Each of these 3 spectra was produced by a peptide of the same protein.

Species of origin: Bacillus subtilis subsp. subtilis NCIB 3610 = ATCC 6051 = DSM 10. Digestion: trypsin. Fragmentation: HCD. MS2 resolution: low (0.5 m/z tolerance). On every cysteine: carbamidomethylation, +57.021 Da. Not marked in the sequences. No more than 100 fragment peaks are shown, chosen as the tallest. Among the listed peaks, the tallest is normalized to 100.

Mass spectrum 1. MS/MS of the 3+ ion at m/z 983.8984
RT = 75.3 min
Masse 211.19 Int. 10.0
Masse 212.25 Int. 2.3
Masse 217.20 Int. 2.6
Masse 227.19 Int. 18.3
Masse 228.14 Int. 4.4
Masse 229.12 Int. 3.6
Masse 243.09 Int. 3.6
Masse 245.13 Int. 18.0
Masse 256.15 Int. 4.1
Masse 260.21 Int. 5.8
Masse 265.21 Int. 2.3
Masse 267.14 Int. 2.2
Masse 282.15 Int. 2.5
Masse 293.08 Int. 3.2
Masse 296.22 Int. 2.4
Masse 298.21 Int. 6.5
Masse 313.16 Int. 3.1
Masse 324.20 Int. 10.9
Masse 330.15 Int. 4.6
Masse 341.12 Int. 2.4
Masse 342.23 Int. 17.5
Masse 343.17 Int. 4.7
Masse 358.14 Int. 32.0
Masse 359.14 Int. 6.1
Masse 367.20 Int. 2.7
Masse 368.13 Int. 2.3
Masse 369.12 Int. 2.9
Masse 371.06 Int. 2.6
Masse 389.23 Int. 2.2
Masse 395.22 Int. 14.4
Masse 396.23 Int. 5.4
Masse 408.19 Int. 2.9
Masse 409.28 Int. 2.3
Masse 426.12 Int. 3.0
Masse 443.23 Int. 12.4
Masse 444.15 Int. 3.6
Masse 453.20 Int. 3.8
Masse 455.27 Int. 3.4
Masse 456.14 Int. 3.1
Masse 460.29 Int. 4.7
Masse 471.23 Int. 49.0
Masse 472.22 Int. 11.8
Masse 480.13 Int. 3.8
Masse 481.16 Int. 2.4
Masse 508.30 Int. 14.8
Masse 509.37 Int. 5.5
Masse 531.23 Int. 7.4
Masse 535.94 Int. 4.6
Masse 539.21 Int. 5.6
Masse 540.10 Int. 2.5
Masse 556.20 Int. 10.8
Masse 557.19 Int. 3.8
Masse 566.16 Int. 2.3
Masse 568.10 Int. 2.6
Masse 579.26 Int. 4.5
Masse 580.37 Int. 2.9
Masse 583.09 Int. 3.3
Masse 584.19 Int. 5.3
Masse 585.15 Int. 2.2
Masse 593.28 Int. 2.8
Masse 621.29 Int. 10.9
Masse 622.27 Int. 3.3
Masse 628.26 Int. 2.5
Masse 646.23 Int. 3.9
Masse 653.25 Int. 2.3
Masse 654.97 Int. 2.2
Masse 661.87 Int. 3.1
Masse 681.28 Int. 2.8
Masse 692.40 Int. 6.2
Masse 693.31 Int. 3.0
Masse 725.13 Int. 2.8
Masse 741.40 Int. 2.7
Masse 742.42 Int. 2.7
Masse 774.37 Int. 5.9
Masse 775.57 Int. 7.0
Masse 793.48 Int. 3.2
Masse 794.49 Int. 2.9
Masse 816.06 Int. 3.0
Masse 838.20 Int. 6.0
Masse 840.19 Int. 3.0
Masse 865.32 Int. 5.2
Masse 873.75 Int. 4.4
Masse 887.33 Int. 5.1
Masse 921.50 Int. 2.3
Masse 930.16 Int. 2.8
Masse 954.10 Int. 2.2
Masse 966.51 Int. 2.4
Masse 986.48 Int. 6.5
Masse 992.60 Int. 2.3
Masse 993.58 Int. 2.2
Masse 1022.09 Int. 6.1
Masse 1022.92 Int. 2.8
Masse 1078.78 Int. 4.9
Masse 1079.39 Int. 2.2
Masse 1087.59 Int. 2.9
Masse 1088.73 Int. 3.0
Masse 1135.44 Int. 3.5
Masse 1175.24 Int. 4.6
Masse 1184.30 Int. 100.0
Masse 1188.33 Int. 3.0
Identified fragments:
ion	m/z
y2 +LK	260.21
y3 +E	389.23
y4 +A	460.29
y5 +A	531.23
y6 +D	646.23
y7 +K	774.37
y10 +TVI	1087.59
y20²⁺	1022.09
b2 +LI	227.19
b3 +D	342.23
b4 +E	471.23
b6 +IP	681.28
b3-H2O	324.20
b4-H2O	453.20
y4-NH3 or a4	443.23
b4+i	472.22
Peptide: LIDEIPIIALLATQAEGTTVIKDAAELK
How sure: 99%

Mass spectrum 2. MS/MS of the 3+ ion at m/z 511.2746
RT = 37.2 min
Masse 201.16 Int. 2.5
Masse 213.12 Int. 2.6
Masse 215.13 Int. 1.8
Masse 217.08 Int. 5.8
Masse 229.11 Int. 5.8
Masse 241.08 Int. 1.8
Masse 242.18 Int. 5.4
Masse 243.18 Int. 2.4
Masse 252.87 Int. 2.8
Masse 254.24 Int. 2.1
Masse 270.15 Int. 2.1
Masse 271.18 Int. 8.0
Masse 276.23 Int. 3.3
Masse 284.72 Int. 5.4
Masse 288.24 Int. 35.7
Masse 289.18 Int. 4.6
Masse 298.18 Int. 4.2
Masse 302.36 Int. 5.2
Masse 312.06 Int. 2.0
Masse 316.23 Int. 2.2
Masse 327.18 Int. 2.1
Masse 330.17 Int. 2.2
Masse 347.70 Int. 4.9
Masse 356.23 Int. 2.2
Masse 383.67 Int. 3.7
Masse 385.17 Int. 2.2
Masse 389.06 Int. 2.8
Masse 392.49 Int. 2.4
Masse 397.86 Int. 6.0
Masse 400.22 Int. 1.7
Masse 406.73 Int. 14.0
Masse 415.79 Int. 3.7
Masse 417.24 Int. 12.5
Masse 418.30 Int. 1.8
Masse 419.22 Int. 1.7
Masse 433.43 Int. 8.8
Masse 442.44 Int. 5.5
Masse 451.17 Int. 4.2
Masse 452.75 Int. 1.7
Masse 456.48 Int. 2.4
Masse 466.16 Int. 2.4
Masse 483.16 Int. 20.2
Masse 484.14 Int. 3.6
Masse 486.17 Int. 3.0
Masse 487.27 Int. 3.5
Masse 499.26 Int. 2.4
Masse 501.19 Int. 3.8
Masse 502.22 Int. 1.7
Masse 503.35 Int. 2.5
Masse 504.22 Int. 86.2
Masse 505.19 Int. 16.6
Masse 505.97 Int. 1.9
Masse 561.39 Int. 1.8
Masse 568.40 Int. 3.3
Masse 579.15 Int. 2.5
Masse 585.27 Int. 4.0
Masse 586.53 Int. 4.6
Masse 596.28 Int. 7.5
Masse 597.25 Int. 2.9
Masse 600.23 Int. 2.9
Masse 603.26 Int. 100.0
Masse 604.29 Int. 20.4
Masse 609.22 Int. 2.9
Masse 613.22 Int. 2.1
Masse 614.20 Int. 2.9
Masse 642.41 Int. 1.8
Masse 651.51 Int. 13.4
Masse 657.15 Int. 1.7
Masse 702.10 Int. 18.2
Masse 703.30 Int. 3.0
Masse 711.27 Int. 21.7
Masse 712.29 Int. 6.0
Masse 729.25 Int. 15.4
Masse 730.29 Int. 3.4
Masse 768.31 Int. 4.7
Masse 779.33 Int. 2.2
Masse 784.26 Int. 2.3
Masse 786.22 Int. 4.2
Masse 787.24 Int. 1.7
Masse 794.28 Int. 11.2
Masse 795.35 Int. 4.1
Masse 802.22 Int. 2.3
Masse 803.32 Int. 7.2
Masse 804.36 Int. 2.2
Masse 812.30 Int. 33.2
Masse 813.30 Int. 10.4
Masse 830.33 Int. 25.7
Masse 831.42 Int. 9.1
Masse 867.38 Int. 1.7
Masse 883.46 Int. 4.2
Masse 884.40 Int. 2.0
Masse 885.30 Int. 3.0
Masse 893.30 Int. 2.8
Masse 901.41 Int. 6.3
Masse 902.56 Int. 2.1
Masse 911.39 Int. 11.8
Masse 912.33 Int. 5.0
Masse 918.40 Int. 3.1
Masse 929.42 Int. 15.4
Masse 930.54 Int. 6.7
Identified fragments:
ion	m/z
y2 +LR	288.24
y3 +E	417.24
y4 +S	504.22
y5 +V	603.26
y7 +TV	803.32
y8 +D	918.40
y11²⁺ +NRI	651.51
y12²⁺ +T	702.10
b4	501.19
b6 +ID	729.25
b7 +T	830.33
b8 +V	929.42
y2-H2O	270.15
y2-NH3	271.18
y4-H2O	486.17
b4-H2O	483.16
b5-H2O	596.28
b6-H2O	711.27
b7-H2O	812.30
b7-H2O²⁺	406.73
b8-H2O	911.39
y3+i	418.30
b4+i	502.22
y4+i	505.19
y5+i	604.29
b6+i	730.29
y7+i	804.36
b7-H2O+i	813.30
b7+i	831.42
b8+i	930.54
Peptide: ETNRIDTVVSELR
How sure: 99%

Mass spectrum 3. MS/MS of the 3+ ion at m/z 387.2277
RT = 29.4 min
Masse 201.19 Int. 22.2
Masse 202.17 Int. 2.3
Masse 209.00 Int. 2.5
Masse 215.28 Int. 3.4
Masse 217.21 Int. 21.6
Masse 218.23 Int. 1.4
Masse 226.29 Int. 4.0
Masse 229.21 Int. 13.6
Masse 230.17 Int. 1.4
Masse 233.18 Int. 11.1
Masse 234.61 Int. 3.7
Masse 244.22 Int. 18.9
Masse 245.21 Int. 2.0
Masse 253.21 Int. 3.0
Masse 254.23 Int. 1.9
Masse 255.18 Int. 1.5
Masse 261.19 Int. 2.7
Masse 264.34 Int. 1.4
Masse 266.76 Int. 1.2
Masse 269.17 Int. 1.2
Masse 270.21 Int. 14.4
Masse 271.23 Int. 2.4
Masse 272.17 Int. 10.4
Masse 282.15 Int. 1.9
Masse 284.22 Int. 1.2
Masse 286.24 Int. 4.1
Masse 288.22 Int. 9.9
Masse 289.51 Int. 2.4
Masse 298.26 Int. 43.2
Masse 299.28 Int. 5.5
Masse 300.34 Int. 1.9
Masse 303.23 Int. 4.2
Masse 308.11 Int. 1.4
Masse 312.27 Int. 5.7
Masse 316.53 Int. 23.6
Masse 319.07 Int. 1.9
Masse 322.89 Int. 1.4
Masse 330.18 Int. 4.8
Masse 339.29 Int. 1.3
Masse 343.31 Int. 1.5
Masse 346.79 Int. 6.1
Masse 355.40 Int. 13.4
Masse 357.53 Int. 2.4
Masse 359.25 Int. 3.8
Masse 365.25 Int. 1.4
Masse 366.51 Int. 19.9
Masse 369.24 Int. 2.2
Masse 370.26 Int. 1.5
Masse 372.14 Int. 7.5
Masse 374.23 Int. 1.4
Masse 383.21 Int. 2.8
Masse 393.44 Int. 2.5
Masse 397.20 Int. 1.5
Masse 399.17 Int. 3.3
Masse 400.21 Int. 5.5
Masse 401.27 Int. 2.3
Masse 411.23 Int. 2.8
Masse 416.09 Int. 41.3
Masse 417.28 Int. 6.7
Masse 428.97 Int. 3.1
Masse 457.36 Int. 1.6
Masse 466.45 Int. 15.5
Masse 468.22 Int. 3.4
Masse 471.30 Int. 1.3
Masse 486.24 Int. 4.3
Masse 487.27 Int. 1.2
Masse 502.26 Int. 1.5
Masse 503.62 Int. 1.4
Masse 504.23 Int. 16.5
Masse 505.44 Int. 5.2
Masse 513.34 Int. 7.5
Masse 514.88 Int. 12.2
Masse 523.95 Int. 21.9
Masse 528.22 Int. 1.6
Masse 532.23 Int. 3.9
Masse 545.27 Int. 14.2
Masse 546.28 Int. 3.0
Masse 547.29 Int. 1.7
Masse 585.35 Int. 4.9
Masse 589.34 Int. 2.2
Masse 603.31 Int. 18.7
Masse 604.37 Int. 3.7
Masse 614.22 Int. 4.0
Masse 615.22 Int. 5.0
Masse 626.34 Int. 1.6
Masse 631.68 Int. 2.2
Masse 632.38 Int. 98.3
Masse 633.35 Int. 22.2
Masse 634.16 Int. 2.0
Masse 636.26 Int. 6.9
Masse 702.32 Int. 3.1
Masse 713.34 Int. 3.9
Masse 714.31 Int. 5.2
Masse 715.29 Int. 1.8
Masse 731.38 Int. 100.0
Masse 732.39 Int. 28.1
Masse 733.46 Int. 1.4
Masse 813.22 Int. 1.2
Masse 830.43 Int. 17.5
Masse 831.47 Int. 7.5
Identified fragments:
ion	m/z
y2 +RK	303.23
y4 +EL	545.27
y5 +S	632.38
y5²⁺	316.53
y6 +V	731.38
y6²⁺	366.51
y7 +V	830.43
y8²⁺ +T	466.45
y9²⁺ +D	523.95
b2 +ID	229.21
b3 +T	330.18
y3-NH3	399.17
y9-H2O²⁺	514.88
y7²⁺ or y3	416.09
y4+i	546.28
y5+i	633.35
y6+i	732.39
y7+i	831.47
Peptide: IDTVVSELRK
How sure: 99%

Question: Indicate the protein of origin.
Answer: 3-phosphoshikimate 1-carboxyvinyltransferase (aroA, P20691).

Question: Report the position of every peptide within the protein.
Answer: LIDEIPIIALLATQAEGTTVIKDAAELK (310-337), ETNRIDTVVSELR (340-352), IDTVVSELRK (344-353).

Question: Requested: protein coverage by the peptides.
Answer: covered=42; length=428 residues; coverage=10%